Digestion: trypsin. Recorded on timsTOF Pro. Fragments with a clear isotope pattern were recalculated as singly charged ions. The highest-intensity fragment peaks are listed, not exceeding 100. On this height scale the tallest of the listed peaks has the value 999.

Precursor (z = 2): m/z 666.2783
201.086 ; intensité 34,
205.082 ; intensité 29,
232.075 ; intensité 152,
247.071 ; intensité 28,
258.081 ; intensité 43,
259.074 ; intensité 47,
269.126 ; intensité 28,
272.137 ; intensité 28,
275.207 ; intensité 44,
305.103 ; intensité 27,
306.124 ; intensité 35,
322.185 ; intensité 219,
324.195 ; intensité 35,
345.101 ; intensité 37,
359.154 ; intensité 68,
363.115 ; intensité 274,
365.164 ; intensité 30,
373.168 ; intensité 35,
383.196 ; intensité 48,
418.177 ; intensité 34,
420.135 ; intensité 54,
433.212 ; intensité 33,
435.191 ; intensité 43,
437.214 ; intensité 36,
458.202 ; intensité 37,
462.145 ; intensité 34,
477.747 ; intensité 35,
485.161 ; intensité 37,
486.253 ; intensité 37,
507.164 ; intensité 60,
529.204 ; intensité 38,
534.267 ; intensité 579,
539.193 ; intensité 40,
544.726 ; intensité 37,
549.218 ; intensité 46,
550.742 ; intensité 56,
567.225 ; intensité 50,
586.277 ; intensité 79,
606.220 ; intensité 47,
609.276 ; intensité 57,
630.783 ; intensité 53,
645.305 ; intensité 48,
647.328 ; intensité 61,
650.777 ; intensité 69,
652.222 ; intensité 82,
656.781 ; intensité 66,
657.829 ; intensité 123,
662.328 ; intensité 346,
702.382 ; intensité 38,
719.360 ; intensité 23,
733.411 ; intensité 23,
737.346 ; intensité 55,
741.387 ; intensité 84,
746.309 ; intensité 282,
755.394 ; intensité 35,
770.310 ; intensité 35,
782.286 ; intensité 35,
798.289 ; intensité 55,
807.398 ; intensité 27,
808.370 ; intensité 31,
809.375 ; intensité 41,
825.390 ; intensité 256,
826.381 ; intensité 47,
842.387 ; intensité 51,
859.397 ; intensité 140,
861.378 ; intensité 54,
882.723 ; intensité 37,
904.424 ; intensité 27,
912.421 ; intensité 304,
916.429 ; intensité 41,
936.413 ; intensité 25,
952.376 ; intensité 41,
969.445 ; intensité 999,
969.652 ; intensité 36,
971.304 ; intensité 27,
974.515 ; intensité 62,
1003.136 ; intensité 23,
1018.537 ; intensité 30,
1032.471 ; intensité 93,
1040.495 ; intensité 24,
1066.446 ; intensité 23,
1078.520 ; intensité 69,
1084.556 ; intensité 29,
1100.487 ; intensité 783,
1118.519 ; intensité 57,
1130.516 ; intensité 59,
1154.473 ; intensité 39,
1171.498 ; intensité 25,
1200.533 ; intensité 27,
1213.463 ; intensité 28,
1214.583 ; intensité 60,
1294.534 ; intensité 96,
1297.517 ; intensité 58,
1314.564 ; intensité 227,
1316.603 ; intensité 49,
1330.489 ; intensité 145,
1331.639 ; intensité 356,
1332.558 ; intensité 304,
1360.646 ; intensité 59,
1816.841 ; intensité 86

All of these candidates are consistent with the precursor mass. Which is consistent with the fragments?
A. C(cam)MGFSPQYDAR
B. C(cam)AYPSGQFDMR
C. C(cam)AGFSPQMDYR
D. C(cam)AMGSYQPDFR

Choice D, C(cam)AMGSYQPDFR. b and y ion matches: 2 for A, 4 for B, 5 for C and 15 for D.

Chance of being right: 0.99
Fragment annotation:
m/z 232.075: b2+
m/z 322.185: y2+
m/z 345.101: b3-H2O+
m/z 363.115: b3+
m/z 420.135: b4+
m/z 437.214: y3+
m/z 507.164: b5+
m/z 534.267: y4+
m/z 550.742: y9++
m/z 645.305: y5-NH3+
m/z 652.222: b6-H2O+
m/z 662.328: y5+
m/z 798.289: b7+
m/z 808.370: y6-NH3+
m/z 825.390: y6+
m/z 912.421: y7+
m/z 969.445: y8+
m/z 1100.487: y9+
m/z 1154.473: y10-NH3+
m/z 1171.498: y10+